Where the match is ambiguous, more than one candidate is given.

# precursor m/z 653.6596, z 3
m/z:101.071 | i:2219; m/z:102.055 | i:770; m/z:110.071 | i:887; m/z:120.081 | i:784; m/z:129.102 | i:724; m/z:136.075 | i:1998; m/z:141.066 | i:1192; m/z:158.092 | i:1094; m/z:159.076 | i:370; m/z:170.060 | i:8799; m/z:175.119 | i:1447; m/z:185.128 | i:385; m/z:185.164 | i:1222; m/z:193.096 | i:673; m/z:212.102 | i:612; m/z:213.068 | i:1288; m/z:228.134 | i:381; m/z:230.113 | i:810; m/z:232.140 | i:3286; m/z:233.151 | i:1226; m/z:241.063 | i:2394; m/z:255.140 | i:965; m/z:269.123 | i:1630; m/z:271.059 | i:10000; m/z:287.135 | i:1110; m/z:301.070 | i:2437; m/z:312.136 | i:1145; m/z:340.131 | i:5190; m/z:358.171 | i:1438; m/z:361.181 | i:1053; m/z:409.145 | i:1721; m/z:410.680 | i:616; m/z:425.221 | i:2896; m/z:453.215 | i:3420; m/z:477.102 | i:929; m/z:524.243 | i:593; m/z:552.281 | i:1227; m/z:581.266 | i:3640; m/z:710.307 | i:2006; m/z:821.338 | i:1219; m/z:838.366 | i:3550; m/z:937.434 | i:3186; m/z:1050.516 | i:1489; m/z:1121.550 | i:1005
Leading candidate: C[Pyro-carbamidomethyl]PVLVGTQALVQEGYEGR, 75%
Observed mass: 1957.957 Da
Ion assignments: 101.071 imm Q, 102.055 imm E, 136.075 imm Y, 141.066 int. GT-H2O, 158.092 y1-NH3, 159.076 int. GT, 175.119 y1, 185.128 int. AL, 212.102 int. TQ-H2O, 213.068 a2, 228.134 int. VQ, 230.113 int. TQ, 232.140 y2, 241.063 b2, 269.123 int. GTQ-H2O, 287.135 int. GTQ, 312.136 a3, 340.131 b3, 358.171 int. GTQA, 361.181 y3, 410.680 y7-H2O 2+, 425.221 a4, 453.215 b4, 524.243 y4, 552.281 b5, 581.266 y5, 710.307 y6, 821.338 y7-NH3, 838.366 y7, 937.434 y8, 1050.516 y9, 1121.550 y10

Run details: The sample was obtained from Rattus norvegicus. Sample details: method: nanoLC-MS/MS, data-dependent acquisition, label-free. Proteins were subjected to digestion with trypsin.